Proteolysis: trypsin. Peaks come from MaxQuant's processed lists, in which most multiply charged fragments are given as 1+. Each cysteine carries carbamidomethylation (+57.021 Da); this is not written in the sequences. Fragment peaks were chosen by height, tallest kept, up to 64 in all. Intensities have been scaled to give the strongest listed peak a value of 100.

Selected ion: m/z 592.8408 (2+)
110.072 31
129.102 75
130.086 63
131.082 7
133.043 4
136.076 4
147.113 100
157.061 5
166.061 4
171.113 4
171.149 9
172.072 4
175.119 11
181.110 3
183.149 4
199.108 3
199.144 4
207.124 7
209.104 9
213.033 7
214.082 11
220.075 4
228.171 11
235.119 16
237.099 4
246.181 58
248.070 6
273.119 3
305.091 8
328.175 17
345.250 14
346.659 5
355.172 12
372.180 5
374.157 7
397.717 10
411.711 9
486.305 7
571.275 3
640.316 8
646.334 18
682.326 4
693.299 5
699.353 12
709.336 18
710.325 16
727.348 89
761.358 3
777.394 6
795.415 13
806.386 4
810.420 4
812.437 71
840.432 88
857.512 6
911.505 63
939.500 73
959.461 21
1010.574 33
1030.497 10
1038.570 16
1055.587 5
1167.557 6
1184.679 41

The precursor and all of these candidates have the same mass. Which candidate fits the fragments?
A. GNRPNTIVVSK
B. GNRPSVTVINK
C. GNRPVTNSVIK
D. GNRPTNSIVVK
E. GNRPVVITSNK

D. Match counts for b and y ions: 6 for A, 5 for B, 5 for C, 11 for D and 5 for E.

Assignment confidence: high, 99%
Assigned peaks: {"y1-H2O": 129.10, "y1-NH3": 130.09, "y1": 147.11, "int(PT-CO)": 171.11, "int(VV-CO)": 171.15, "b2": 172.07, "int(PT)": 199.11, "int(VV)": 199.14, "y2-H2O": 228.17, "y2": 246.18, "b3": 328.18, "y3": 345.25, "b7-H2O²⁺": 355.17, "b8-H2O²⁺": 411.71, "b6": 640.32, "a7": 699.35, "b7-H2O": 709.34, "b7-NH3": 710.33, "b7": 727.35, "a8": 812.44, "b8": 840.43, "y8": 857.51, "a9": 911.51, "b9": 939.50, "a10": 1010.57, "b10": 1038.57, "parent": 1184.68}